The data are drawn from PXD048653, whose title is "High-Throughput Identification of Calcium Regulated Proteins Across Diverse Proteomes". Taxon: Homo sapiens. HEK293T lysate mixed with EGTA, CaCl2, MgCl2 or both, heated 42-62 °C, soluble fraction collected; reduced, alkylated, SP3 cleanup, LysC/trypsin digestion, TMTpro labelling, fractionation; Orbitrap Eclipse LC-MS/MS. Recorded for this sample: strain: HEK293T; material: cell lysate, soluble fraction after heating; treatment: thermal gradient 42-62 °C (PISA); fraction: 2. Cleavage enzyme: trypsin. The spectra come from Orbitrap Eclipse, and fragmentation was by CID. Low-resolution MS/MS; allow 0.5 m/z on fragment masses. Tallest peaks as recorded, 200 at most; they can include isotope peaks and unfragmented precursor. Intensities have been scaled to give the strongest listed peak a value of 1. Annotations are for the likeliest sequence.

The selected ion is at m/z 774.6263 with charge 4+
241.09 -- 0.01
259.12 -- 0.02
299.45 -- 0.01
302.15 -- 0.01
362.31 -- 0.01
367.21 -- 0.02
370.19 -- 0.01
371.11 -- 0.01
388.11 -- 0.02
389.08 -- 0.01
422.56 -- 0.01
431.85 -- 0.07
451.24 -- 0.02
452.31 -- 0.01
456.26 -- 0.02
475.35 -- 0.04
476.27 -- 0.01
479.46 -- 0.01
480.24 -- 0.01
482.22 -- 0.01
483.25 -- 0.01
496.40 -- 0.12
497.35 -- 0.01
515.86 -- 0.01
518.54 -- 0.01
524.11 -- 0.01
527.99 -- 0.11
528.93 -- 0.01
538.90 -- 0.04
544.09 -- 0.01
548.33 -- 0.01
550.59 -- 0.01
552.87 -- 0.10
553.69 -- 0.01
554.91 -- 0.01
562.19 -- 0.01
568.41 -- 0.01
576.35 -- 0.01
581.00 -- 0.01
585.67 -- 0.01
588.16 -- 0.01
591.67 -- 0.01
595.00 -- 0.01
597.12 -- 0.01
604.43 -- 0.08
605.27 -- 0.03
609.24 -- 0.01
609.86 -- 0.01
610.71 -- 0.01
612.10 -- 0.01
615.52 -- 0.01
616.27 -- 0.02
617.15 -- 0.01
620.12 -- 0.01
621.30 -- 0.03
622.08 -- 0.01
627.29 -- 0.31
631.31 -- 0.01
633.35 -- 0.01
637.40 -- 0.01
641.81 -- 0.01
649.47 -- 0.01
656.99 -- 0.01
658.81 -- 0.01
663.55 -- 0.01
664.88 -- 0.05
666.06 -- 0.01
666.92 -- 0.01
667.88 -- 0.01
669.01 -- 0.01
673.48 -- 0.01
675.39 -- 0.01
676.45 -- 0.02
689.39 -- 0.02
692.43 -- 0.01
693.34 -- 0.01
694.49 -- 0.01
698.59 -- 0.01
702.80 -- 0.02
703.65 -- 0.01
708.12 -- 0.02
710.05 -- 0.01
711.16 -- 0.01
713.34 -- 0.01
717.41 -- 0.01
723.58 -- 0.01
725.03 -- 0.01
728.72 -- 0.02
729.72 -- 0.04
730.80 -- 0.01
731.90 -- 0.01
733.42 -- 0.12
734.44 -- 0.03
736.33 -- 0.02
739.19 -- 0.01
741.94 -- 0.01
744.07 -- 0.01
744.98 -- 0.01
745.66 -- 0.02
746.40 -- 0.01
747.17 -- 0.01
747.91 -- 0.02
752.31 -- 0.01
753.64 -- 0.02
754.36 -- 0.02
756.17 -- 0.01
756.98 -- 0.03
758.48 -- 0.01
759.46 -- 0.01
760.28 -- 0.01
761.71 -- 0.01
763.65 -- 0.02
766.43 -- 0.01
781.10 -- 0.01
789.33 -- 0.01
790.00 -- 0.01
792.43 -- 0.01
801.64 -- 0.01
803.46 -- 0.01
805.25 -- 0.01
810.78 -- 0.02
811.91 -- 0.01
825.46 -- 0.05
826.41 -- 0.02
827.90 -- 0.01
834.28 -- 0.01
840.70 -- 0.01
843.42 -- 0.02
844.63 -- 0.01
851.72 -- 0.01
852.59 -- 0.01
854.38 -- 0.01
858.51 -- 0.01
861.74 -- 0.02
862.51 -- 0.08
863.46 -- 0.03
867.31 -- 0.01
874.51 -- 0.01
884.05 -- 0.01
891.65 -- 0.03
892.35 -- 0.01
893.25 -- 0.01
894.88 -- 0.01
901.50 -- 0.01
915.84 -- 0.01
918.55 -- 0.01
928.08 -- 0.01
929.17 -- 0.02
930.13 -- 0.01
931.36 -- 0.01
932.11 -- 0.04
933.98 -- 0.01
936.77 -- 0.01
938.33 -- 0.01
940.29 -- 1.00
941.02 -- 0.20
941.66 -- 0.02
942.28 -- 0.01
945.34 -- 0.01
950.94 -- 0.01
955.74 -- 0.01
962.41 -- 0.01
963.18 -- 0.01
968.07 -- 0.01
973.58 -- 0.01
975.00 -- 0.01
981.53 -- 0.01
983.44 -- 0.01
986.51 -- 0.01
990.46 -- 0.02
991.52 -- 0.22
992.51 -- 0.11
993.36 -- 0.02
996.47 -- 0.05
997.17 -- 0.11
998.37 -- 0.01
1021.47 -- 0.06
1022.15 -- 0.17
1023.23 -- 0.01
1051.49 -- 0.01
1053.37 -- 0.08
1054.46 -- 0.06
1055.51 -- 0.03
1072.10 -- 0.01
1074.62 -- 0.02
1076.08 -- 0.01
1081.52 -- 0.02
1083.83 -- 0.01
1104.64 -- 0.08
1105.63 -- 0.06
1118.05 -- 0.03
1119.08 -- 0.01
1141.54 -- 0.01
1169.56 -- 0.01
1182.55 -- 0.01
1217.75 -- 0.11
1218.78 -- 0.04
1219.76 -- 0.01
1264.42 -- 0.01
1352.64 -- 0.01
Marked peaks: y4 at 456.26, y7 at 843.42, y9++ at 527.99, y11++ at 676.45, y15++ at 891.65, y16++ at 940.29, y16+++ at 627.29, y17++ at 996.47, y18++ at 1053.37, b2 at 475.35, b3 at 604.43, b4 at 733.42, b5 at 862.51, b6 at 991.52, b6++ at 496.40, b7 at 1104.64, b7++ at 552.87, b8 at 1217.75, b15++ at 1021.47, y7-H2O at 825.46, b2 iso1 at 476.27, b3 iso1 at 605.27, b4 iso1 at 734.44, y7-H2O iso1 at 826.41, b5 iso1 at 863.46, b6 iso1 at 992.51, b7 iso1 at 1105.63, b8 iso1 at 1218.78
First choice: [+304.2071]-GIEEEEILPGFILC[+57.0215]DPNNLC[+57.0215]HSGR with a sodium ion in place of a proton (+21.982 Da); the site is not settled
ID confidence: probable, 90%
Protein match: Eukaryotic peptide chain release factor GTP-binding subunit ERF3A (GSPT1, P15170)
Location: 368-391
Precursor neutral mass: 3094.476 Da